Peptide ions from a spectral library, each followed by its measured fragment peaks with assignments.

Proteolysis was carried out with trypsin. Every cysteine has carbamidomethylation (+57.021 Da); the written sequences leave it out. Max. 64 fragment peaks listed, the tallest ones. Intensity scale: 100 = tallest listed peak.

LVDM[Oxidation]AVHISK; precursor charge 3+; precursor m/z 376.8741
102.055	6	?
110.071	25	imm. H
120.081	25	?
129.102	58	y1-H2O
130.086	37	y1-NH3
136.076	13	?
147.113	92	y1
155.118	13	?
169.097	7	?
171.076	16	?
173.128	7	?
175.119	8	?
181.060	6	?
182.045	50	?
185.165	100	a2
187.108	10	VD-CO internal
187.144	6	?
199.071	23	?
203.121	33	?
213.160	13	b2
215.102	7	VD internal
215.139	5	?
216.134	8	y2-H2O
223.155	16	HI-CO internal
231.116	11	?
234.145	38	y2
237.134	11	VH internal
244.165	9	?
246.043	8	?
246.181	10	?
251.150	26	HI internal
263.069	25	DM[Oxidation] internal
269.107	13	?
278.153	33	?
308.171	38	AVH internal
315.201	5	?
334.107	16	DM[Oxidation]A internal
338.181	7	HIS internal
347.228	19	y3
350.218	7	VHI internal
362.138	6	VDM[Oxidation] internal
369.177	5	?
369.218	15	y7-CH4SO^2
401.216	10	y7^2
405.179	5	?
409.214	8	?
417.727	8	?
421.255	17	AVHI internal
426.731	19	y8-CH4SO^2
428.224	8	?
433.175	7	VDM[Oxidation]A internal
455.208	6	M[Oxidation]AVH internal
458.730	17	y8^2
484.287	36	y4
506.234	6	?
545.327	5	?
570.233	12	?
583.355	22	y5
619.319	6	?
654.392	50	y6
737.429	11	y7-CH4SO
801.426	7	y7
852.458	9	y8-CH4SO
916.454	13	y8
Confidence in the match: 99%